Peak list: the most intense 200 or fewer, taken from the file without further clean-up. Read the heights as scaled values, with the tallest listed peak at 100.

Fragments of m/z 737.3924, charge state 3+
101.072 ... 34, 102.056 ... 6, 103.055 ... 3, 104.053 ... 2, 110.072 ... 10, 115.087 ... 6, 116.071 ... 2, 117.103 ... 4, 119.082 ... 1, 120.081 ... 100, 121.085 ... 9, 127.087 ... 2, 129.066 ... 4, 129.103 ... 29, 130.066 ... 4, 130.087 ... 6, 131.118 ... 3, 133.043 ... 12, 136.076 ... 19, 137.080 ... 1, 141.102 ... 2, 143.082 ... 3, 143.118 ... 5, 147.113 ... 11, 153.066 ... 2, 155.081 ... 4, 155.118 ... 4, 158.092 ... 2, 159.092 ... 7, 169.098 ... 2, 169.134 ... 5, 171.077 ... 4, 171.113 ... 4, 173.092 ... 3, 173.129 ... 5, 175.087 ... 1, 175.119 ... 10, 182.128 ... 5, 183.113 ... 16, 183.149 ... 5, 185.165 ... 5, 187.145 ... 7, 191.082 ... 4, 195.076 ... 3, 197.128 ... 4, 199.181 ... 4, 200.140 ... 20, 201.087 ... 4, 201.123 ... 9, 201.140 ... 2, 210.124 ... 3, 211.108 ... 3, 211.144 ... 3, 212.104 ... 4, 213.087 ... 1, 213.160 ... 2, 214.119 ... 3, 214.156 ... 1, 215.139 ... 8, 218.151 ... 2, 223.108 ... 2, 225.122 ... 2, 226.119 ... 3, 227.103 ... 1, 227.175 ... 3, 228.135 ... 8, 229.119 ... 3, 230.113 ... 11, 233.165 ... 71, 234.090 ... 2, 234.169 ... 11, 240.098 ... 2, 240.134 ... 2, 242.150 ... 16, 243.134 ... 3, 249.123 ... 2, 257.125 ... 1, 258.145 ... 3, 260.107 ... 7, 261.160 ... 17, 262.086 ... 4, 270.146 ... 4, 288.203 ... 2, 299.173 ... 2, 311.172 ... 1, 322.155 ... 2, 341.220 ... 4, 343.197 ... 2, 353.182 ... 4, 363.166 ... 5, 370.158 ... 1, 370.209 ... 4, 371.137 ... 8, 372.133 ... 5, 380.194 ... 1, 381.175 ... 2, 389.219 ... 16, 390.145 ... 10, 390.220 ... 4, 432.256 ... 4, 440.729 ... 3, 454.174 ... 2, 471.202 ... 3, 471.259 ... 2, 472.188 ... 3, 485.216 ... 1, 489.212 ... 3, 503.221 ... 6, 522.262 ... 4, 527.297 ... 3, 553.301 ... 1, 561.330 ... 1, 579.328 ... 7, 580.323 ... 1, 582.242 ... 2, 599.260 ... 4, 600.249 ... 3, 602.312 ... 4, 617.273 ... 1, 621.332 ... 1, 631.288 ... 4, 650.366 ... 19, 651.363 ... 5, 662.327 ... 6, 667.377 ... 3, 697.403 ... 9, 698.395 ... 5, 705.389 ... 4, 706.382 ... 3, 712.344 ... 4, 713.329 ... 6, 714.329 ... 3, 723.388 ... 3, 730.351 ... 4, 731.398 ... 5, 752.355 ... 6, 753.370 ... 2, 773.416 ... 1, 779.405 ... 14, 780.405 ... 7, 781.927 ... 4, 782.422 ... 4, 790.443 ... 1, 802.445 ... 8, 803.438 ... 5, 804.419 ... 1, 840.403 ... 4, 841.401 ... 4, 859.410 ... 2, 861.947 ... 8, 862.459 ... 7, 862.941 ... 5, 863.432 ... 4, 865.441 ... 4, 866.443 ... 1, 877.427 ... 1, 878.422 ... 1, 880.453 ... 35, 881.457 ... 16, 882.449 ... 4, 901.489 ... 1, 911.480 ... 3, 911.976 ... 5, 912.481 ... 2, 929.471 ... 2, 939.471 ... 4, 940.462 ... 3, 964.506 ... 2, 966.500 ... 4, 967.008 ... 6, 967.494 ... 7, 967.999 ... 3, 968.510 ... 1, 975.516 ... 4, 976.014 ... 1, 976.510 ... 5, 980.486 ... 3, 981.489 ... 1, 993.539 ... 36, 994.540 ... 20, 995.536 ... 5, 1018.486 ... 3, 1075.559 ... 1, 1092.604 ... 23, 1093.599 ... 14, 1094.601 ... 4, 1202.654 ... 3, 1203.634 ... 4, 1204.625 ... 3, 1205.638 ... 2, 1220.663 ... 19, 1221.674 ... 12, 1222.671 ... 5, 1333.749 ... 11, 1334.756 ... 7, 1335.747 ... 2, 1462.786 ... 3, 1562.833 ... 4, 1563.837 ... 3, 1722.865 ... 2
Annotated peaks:
101.072  imm Q
102.056  imm E
120.081  imm F
121.085  imm F isotope
129.103  y1-H2O
130.066  y2-NH3²⁺
130.087  y1-NH3
133.043  imm C(cam)
147.113  y1
173.092  EA-CO internal
185.165  VL-CO internal
187.145  LT-CO internal
197.128  LT-H2O internal
200.140  QV-CO internal
201.087  EA internal
212.104  TQ-H2O internal
213.160  VL internal
214.156  IQ-CO internal
215.139  LT internal
228.135  QV internal
230.113  TQ internal
233.165  a2
234.090  C[Carbamidomethyl]T-CO internal
234.169  a2 isotope
242.150  IQ internal
258.145  y2-H2O
260.107  VC[Carbamidomethyl] internal
261.160  b2
262.086  C[Carbamidomethyl]T internal
341.220  IQV internal
343.197  TQL internal
370.209  QLQ internal
372.133  C[Carbamidomethyl]TQ-H2O internal
389.219  b3
390.145  C[Carbamidomethyl]TQ internal
390.220  b3 isotope
432.256  y3
440.729  y7²⁺
471.259  b4-NH3
489.212  QVC[Carbamidomethyl]T internal
579.328  y4
631.288  b5-NH3
650.366  y5
667.377  y11²⁺
773.416  y13-NH3²⁺
779.405  y6
780.405  y6 isotope
781.927  y13²⁺
782.422  y13²⁺ isotope
859.410  b7-H2O
861.947  y14²⁺
877.427  b7
878.422  b7 isotope
880.453  y7
881.457  y7 isotope
911.480  y15²⁺
911.976  y15²⁺ isotope
912.481  y15²⁺ 2nd isotope
966.500  y16-H2O²⁺
967.008  y16-H2O²⁺ isotope
975.516  y16²⁺
976.014  y16²⁺ isotope
976.510  y8-NH3
993.539  y8
994.540  y8 isotope
995.536  y8 2nd isotope
1092.604  y9
1093.599  y9 isotope
1094.601  y9 2nd isotope
1202.654  y10-H2O
1203.634  y10-NH3
1220.663  y10
1221.674  y10 isotope
1222.671  y10 2nd isotope
1333.749  y11
1334.756  y11 isotope
Call: FIQVC[Carbamidomethyl]TQLQVLTEAFREK
Probability correct: 99%
Lower-ranked matches: none
Mods: carbamidomethylation on C5
Calculated mass: 2209.1565 Da
Mass error: -0.5 ppm
Cleavages seen: 14 of 17
Source protein: Peflin (PEF1, Q9UBV8)
Species: Homo sapiens

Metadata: The sample comes from Homo sapiens. Tissue biopsy cytosolic protein fraction, digested, label-free LC-MS/MS on Q Exactive. Sample details: material: breast tumor biopsy tissue; clinical group: breast adenocarcinoma. The protease used was trypsin. Precursor fragmentation: HCD.